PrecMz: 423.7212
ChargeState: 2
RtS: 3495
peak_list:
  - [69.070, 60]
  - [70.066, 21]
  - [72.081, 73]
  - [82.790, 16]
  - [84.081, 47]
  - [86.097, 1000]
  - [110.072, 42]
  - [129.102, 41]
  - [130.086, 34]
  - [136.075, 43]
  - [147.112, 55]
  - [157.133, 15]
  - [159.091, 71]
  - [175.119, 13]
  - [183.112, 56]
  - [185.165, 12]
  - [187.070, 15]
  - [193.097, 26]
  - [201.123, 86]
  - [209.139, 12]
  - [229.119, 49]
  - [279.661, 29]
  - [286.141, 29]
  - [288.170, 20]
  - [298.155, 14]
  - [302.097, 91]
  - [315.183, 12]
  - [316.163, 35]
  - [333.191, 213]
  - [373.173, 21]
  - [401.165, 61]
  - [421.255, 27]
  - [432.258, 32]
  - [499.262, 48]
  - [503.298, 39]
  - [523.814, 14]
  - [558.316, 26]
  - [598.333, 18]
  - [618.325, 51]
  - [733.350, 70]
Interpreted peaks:
72.081: Imm-V
84.081: Imm-K-NH3
86.097: Imm-L/I
129.102: y1-H2O
130.086: y1-NH3
147.112: y1
159.091: Imm-W
187.070: int. DA
201.123: a2
229.119: b2
286.141: int. DAV
302.097: int. DDA
315.183: y2-H2O
316.163: y2-NH3
333.191: y2
401.165: int. DDAV
432.258: y3
503.298: y4
618.325: y5
733.350: y6
ID: IDDAVWK
Probability correct: 99%
Mods: none | Matched intensity: 80% | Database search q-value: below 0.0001 | Taxon: Bacillus atrophaeus | Neutral mass: 845.428 Da | Order taken from the database: none
Probably mixed in: RVQDVIHVFR/3 at m/z 423.58, with y1 175.119, y3 421.255, b4 499.262, y4 558.316, b5 598.333

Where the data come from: In terms of species, the sample is from Bacillus atrophaeus ATCC 9372. Experimental condition: strain: ATCC 9372; material: spores; extract: SDS-PAGE single band, trypsin digest. Proteins were proteolysed with trypsin. The mass spectrometer used for acquisition was Q Exactive HF.